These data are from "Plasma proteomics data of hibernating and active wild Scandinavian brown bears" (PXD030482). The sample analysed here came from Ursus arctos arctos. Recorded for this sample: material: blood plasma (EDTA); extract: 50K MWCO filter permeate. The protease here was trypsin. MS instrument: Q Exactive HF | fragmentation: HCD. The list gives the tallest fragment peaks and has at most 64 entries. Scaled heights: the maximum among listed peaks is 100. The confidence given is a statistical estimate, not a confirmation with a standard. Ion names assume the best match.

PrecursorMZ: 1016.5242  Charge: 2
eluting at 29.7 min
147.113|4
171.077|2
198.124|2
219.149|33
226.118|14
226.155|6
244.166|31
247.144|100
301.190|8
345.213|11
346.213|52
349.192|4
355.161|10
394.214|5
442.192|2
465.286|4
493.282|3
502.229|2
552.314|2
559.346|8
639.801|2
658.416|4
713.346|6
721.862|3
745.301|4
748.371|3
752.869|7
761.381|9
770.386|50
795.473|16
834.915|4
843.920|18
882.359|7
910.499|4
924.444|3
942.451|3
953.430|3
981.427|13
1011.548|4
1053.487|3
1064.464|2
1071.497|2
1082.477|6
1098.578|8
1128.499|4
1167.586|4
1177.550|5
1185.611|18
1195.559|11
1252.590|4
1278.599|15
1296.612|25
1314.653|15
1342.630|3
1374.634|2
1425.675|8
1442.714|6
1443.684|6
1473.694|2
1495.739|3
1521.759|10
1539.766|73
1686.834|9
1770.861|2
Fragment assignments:
m/z 147.113: y1 +K
m/z 244.166: y2 +P
m/z 345.213: y3 +T
m/z 559.346: y5 +TL
m/z 658.416: y6 +V
m/z 795.473: y7 +H
m/z 910.499: y8 +D
m/z 1011.548: y9 +T
m/z 1098.578: y10 +S
m/z 1185.611: y11 +S
m/z 1314.653: y12 +E
m/z 1442.714: y13 +Q
m/z 721.862: y13^2
m/z 1539.766: y14 +P
m/z 770.386: y14^2
m/z 1686.834: y15 +F
m/z 843.920: y15^2
m/z 247.144: b2 +VF
m/z 346.213: b3 +V
m/z 493.282: b4 +F
m/z 1374.634: b12
m/z 1473.694: b13 +V
m/z 226.155: y2-H2O
m/z 1425.675: y13-NH3
m/z 713.346: y13-NH3^2
m/z 1521.759: y14-H2O
m/z 761.381: y14-H2O^2
m/z 834.915: y15-H2O^2
m/z 1770.861: b16-H2O
m/z 219.149: a2
m/z 465.286: a4
m/z 198.124: internal-PQ-CO
m/z 226.118: internal-PQ
m/z 355.161: internal-PQE
m/z 394.214: internal-FVF
m/z 442.192: internal-PQES
m/z 502.229: internal-FPQE
Suggested sequence: VFVFPQESSTDHVTLTPK - very strong, 99%
Modifications: none
Error: +1.2 ppm
Matched intensity: 79%
Bond coverage: 15 of 17
Neutral mass: 2031.034 Da
Order taken from the database: V1-F2, T14-L15